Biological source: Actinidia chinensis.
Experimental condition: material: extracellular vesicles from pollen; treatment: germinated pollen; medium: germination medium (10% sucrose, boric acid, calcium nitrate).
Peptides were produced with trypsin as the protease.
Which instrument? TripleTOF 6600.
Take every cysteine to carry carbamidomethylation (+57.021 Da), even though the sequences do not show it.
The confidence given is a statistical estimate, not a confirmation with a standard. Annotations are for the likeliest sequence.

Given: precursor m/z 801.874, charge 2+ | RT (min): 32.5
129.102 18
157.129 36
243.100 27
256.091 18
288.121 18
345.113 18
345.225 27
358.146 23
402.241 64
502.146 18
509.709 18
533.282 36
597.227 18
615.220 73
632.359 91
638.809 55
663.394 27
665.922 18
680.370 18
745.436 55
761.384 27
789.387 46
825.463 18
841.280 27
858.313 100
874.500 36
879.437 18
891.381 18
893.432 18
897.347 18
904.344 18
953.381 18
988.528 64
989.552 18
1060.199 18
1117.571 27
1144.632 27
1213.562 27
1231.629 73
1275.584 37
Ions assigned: 243.100 [b2], 345.225 [y3], 402.241 [y4], 533.282 [y5], 597.227 [b5-H2O], 615.220 [b5], 632.359 [y6], 745.436 [y7], 841.280 [b7-NH3], 858.313 [b7], 953.381 [b8-H2O], 988.528 [y9], 1117.571 [y10], 1231.629 [y11]
Best match: (ac)-AEENENEIVMGGIR (prob. 0.99)
Elemental formula: C65H107N19O26S; Bonds covered: 9 of 13; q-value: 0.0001; Species: Actinidia chinensis; Residues whose order the peaks leave open: A1-E2, N6-E7, G12-R14